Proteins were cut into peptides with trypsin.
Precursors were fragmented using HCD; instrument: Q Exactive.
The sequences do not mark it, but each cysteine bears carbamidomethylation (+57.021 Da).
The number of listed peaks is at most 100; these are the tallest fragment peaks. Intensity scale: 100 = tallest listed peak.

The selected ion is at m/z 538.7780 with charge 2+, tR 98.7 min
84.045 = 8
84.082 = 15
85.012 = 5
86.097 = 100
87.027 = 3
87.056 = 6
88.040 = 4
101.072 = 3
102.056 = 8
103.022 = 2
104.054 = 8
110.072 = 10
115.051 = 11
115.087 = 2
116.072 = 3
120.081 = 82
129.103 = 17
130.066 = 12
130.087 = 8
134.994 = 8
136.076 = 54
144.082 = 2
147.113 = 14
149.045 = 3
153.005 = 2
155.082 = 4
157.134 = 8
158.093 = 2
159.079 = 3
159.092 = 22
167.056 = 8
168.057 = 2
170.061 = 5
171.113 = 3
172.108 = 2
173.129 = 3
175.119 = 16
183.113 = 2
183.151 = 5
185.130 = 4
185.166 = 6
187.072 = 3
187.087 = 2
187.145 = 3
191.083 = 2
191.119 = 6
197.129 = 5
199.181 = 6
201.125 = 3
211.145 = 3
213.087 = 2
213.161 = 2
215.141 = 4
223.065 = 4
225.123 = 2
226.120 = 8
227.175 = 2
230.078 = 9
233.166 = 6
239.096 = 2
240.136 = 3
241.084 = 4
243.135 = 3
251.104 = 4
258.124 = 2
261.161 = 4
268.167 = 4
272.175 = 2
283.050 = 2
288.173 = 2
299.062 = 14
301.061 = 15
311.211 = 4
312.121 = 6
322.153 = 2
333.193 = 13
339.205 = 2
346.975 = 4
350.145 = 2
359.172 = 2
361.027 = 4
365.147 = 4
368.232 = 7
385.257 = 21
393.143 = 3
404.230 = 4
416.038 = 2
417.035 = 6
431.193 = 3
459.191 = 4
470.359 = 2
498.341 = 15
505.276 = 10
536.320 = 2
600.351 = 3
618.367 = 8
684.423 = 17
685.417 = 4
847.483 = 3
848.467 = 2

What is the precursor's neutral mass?
1075.541 Da, where the mass equals 2 times (m/z − 1.00728).

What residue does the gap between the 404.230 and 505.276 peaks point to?
That is a gap of 101.046, so it matches threonine (T) (residue mass 101.048).

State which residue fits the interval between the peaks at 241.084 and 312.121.
Measured gap 71.037 versus residue mass 71.037: a match to alanine (A).

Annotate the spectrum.
86.10 (imm(L/I)); 120.08 (imm(F)); 159.09 (imm(W)); 129.10 (y1-H2O); 84.08 (imm(K-NH3)); 147.11 (y1); 333.19 (y2); 505.28 (y4); 84.05 (a1); 618.37 (y5); 130.09 (y1-NH3); 102.06 (imm(E)); 312.12 (b3); 404.23 (y3); 241.08 (b2); 459.19 (b4); 431.19 (a4); 101.07 (imm(Q)); 600.35 (y5-H2O); 213.09 (a2); 359.17 (int(TAW))

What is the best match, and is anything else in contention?
[Gln->pyro-Glu]-QEAFLTAWK (very strong, 99%)